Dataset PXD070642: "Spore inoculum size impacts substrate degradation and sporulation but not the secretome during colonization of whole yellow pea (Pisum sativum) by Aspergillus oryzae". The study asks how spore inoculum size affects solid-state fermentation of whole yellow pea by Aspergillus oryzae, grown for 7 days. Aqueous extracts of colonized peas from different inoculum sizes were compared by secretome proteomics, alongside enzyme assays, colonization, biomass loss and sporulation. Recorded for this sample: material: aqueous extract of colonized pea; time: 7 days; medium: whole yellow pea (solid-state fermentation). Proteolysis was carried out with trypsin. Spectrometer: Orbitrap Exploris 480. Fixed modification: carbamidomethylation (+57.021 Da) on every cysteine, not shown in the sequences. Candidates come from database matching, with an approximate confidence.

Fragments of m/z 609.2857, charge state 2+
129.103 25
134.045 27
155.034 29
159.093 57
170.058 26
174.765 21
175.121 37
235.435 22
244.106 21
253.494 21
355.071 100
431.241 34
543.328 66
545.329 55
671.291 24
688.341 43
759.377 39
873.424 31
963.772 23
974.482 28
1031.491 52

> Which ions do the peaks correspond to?
ion	m/z
y1 +R	175.121
y4 +GAQ	431.241
y6 +QE	688.341
y7 +A	759.377
y8 +N	873.424
y9 +T	974.482
y10 +G	1031.491
b2 +WG	244.106
imm W	159.093

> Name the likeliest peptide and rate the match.
WGTNAQEGAQR
Confidence in the match: 0.99

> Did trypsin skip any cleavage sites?
There are none.

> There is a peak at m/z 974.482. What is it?
m/z: 974.482 | Ion: y9 | Description: the last 9 residues (TNAQEGAQR), charge 1+

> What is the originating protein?
DNA, SC026 (AO090026000736, Q2UE73, Aspergillus oryzae), residues 296 to 306.

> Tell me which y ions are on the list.
y1, y4, y6, y7, y8, y9 and y10.